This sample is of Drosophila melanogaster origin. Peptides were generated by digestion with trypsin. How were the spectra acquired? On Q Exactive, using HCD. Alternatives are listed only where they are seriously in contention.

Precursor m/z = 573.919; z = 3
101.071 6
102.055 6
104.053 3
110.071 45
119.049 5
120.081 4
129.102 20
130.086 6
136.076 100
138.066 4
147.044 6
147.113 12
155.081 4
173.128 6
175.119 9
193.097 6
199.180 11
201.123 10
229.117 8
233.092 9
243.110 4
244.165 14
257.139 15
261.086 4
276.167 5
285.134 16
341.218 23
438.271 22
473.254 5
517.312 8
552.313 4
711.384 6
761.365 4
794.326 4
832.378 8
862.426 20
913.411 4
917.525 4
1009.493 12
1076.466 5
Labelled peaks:
101.071: imm Q
104.053: imm M
110.071: imm H
129.102: y1-H2O
130.086: y1-NH3
136.076: imm Y
147.113: y1
243.110: internal-NQ
244.165: y2
261.086: b2-NH3
341.218: y3
438.271: y4
552.313: y5
913.411: y8
1076.466: y9
Possible peptides:
  YNQTHYDMDNPPPK: 0.99
Molecular formula: C75H106N20O25S | Monoisotopic mass: 1718.7359 Da | Matched intensity: 58% | Backbone bonds with an ion: 7 of 13 | Precursor neutral mass: 1718.735 Da